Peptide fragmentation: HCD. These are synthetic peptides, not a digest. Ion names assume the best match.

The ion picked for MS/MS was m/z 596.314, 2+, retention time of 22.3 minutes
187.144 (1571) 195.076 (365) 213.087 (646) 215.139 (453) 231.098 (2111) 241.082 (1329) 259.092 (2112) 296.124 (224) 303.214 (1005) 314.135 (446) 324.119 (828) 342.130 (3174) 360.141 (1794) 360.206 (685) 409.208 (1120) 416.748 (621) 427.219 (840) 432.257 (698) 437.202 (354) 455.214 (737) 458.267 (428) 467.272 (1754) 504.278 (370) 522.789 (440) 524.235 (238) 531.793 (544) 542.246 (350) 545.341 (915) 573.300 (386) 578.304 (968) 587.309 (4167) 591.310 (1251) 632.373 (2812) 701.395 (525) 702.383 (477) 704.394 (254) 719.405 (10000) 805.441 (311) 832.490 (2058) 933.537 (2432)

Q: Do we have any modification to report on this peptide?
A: None to report.

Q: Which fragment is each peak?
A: 187.144 = TI-CO internal, 215.139 = TI internal, 231.098 = a2, 241.082 = b2-H2O, 259.092 = b2, 303.214 = y2, 342.130 = b3-H2O, 360.141 = b3, 360.206 = y6²⁺, 416.748 = y7²⁺, 432.257 = y3, 455.214 = b4-H2O, 458.267 = y8-H2O²⁺, 467.272 = y8²⁺, 522.789 = y9-H2O²⁺, 531.793 = y9²⁺, 542.246 = b5-H2O, 545.341 = y4, 587.309 = precursor-H2O²⁺, 632.373 = y5, 701.395 = y6-H2O, 702.383 = y6-NH3, 719.405 = y6, 832.490 = y7, 933.537 = y8

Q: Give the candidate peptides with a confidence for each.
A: EETISSLERK (prob. 99%)

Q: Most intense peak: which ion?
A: Ion: y6. m/z: 719.405. Corresponds to the last 6 residues (SSLERK), charge 1+.

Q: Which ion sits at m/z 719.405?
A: Peak at m/z 719.405, assigned y6: the last 6 residues (SSLERK), charge 1+.